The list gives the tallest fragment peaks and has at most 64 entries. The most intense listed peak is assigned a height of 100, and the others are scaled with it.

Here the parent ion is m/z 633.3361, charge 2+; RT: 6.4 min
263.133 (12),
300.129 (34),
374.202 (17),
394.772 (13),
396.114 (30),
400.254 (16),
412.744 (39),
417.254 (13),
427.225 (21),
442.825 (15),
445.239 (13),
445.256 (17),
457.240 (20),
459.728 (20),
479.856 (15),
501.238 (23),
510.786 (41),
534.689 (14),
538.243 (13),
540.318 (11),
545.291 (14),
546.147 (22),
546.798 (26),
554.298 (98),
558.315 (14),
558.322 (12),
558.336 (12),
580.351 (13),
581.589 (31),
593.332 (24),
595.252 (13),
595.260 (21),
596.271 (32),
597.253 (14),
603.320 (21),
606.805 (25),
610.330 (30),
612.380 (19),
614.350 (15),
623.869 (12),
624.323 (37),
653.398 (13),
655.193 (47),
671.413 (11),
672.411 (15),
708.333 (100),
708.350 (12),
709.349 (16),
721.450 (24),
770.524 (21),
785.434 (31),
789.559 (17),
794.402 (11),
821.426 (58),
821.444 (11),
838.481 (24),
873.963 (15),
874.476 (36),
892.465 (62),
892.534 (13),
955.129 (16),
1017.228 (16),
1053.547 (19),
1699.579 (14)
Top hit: SASKAILGTHSGH
Confidence: high, 99%
Elemental formula: C53H88N18O18 | Monoisotopic mass: 1264.6524 Da | Precursor mass error: +4.1 ppm | Bonds covered: 8 of 12 | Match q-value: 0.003 | Species: Mus musculus
Annotated peaks: y3 (300.129), b4 (374.202), internal-SKAI (400.254), b5-H2O (427.225), b5 (445.239), y10++ (510.786), y5 (538.243), b6-H2O (540.318), y11-H2O++ (545.291), b12-H2O++ (546.798), y11++ (554.298), b6 (558.322), y6 (595.260), parent-H2O++ (624.323), b7-H2O (653.398), b7 (671.413), y7 (708.350), y8 (821.426), y9 (892.465)

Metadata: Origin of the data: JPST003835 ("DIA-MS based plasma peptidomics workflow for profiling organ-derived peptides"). The sample material stems from Mus musculus. Sample details: material: hippocampus; extract: endogenous peptide extract. Enzyme field: none; sample not digested. The experiment used timsTOF HT as its mass spectrometer.